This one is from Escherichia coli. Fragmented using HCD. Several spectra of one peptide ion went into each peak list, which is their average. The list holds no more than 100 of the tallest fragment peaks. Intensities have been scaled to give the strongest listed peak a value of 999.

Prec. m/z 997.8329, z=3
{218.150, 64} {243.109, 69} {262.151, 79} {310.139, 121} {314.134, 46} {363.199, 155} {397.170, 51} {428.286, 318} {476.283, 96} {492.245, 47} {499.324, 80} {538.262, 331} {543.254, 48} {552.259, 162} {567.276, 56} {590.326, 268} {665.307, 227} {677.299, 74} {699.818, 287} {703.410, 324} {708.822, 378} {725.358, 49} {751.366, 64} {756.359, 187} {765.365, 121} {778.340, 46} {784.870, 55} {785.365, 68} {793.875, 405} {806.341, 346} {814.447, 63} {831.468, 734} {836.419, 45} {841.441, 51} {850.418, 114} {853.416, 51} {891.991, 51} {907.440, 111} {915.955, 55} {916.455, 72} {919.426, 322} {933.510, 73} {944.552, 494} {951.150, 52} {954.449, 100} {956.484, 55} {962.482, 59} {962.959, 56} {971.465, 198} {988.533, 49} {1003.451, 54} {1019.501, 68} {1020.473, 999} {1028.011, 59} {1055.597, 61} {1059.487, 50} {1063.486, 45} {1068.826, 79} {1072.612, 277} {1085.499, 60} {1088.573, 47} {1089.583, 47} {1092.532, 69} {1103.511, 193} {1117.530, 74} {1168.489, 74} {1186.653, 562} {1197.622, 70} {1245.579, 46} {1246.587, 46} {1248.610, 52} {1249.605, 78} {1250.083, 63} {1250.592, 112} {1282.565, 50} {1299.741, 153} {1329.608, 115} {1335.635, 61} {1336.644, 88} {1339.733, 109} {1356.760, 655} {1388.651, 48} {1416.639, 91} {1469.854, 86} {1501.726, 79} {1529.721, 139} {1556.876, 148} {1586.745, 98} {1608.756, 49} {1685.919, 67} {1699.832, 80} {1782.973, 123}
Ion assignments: 262.151 y2+, 363.199 y3+, 476.283 y4+, 590.326 y5+, 703.410 y6+, 831.468 y7+, 944.552 y8+, 1072.612 y9+, 1186.653 y10+, 1299.741 y11+, 1356.760 y12+, 1469.854 y13+, 1556.876 y14+, 1685.919 y15+, 1782.973 y16+, 891.991 y16++, 677.299 b5+, 806.341 b6+, 919.426 b7+, 814.447 y7-NH3+, 1339.733 y12-NH3+, 1249.605 b21-H2O++, 778.340 a6+, 243.109 int. NQ, 314.134 int. PES
Candidates, best first:
1. NRENYEIM(+15.99)T(+42.01)PESIGLNQIQLNLTSR (0.99)
PTMs: oxidation on M8 and acetylation on T9
Monoisotopic mass: 2990.4767 Da
Intensity explained: 42%
Cleavages seen: 18 of 24
Protein: 2-isopropylmalate synthase (leuA, P09151)
Organism: Escherichia coli
Order not fixed by the main ion series: N1-Y5, M8-T9, S24-R25